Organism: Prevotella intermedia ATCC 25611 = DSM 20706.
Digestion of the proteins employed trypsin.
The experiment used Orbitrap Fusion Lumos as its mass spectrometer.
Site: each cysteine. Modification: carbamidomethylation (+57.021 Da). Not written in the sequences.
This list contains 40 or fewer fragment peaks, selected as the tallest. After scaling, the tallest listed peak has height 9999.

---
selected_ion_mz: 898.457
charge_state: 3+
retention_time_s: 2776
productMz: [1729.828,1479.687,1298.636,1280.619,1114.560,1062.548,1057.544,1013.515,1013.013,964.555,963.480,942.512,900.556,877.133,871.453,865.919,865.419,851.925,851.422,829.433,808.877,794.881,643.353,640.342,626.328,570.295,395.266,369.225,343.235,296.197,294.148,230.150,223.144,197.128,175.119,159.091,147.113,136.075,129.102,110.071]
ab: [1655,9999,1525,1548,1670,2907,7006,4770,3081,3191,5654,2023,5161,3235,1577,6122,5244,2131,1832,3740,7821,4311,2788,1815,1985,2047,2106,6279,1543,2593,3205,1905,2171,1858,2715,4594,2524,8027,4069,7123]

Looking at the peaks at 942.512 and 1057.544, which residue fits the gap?
Gap: 115.032 | Match: aspartate (D) | Residue mass: 115.027

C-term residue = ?
Lysine (K).

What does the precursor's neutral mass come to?
Take the m/z, subtract 1.00728, multiply what remains by 3, and you get 2692.349 Da.

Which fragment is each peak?
1479.687 b14; 136.075 imm Y; 808.877 b15(2+); 110.071 imm H; 1057.544 b10; 865.919 b16(2+) isotope; 963.480 b18(2+); 865.419 b16(2+); 900.556 y8-CH4SO; 1013.515 b19(2+) isotope; 159.091 imm W; 129.102 y1-H2O; 829.433 b8; 877.133 p-CH4SO(3+); 294.148 y2; 964.555 y8; 1013.013 b19(2+); 1062.548 b20(2+); 643.353 b7; 296.197 int(PVV); 147.113 y1; 395.266 int(PVVV); 570.295 y4; 942.512 b9; 626.328 b7-NH3; 230.150 y2-CH4SO; 197.128 int(PV); 1114.560 b11; 1729.828 b16; 343.235 y3-CH4SO

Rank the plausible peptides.
  RTTAGGVWLDGYSDHLPVVVYLM(ox)K: good

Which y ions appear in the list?
y1, y2, y4 and y8.